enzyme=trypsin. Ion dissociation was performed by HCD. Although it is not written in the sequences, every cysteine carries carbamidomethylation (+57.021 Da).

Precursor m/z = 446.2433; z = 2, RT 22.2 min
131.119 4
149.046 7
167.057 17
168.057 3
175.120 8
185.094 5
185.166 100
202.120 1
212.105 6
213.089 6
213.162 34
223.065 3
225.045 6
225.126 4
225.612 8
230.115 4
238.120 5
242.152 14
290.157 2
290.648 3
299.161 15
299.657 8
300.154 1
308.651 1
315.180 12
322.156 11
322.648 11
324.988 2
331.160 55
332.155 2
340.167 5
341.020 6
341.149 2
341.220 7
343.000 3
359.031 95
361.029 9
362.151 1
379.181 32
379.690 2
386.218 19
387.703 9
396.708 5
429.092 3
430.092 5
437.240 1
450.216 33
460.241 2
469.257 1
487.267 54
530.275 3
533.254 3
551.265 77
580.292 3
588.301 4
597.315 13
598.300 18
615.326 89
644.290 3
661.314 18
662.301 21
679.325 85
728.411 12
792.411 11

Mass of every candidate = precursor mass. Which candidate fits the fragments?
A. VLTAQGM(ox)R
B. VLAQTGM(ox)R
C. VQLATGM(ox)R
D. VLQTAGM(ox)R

Choice D (VLQTAGM(ox)R).

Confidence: 0.99
Assignments: a2 185.166 | y6-CH4SO 615.326 | y6 679.325 | y5 551.265 | y6-H2O 2+ 331.160 | y5-CH4SO 487.267 | b2 213.162 | y4 450.216 | y3 379.181 | y6-NH3 662.301 | y4-CH4SO 386.218 | y6-H2O 661.314 | LQ internal 242.152 | y7-CH4SO 728.411 | y3-CH4SO 315.180 | y7 792.411 | y2 322.156 | y7-H2O 2+ 387.703 | y1 175.120 | y4 2+ 225.612 | b3 341.220 | QT-H2O internal 212.105 | y7 2+ 396.708 | y6 2+ 340.167 | QT internal 230.115 | y5-H2O 533.254 | y3-NH3 362.151 | QT-CO internal 202.120 | p-H2O 2+ 437.240